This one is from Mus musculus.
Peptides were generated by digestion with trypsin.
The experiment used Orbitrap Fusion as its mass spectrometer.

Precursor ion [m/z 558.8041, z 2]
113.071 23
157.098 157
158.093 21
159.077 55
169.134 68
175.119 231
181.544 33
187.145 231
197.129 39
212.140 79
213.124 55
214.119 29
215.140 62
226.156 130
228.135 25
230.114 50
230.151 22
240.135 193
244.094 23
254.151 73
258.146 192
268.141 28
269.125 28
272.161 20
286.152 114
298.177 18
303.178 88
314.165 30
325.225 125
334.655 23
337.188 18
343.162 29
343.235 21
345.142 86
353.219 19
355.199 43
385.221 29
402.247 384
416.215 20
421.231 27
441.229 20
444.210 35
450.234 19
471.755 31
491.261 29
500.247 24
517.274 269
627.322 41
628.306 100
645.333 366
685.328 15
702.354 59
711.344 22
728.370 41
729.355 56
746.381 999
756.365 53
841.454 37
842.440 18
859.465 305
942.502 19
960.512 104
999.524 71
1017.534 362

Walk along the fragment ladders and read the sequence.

The precursor m/z of 558.8041 at charge 2+ translates to a neutral mass of 1115.594 Da.

The y series goes from the C-terminus, and its starting value is water plus a proton (19.018):
y1 175.119: +156.101 = R
y2 303.178: +128.059 = Q
y3 402.247: +99.069 = V
y4 517.274: +115.027 = D
y5 645.333: +128.059 = Q
y6 746.381: +101.048 = T
y7 859.465: +113.084 = L/I
y8 960.512: +101.047 = T
y9 1017.534: +57.022 = G
Final y -> MH+: 99.07 = V

From a start of one proton (1.007), the b ions read from the N-terminal end:
b(n) 157.098: +156.091 = maybe R, or G + V; order not shown
b(n) 258.146: +101.048 = T

The match is the peptide VGTLTQDVQR. Its calculated mass is 1115.593 Da. The mass differences alone cannot distinguish L from I.

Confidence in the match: secure
Marked peaks:
* 157.098 = b2
* 158.093 = y1-NH3
* 159.077 = GT internal
* 175.119 = y1
* 187.145 = TL-CO internal
* 197.129 = TL-H2O internal
* 215.140 = TL internal
* 228.135 = VQ internal
* 230.114 = TQ internal
* 230.151 = a3
* 240.135 = b3-H2O
* 244.094 = QD internal
* 254.151 = GTL-H2O internal
* 258.146 = b3
* 272.161 = GTL internal
* 286.152 = y2-NH3
* 303.178 = y2
* 314.165 = y5-H2O++
* 343.162 = QDV internal
* 345.142 = TQD internal
* 353.219 = b4-H2O
* 385.221 = y3-NH3
* 402.247 = y3
* 421.231 = y7-H2O++
* 444.210 = TQDV internal
* 471.755 = y8-H2O++
* 500.247 = y4-NH3
* 517.274 = y4
* 627.322 = y5-H2O
* 628.306 = y5-NH3
* 645.333 = y5
* 728.370 = y6-H2O
* 729.355 = y6-NH3
* 746.381 = y6
* 841.454 = y7-H2O
* 842.440 = y7-NH3
* 859.465 = y7
* 960.512 = y8
* 999.524 = y9-H2O
* 1017.534 = y9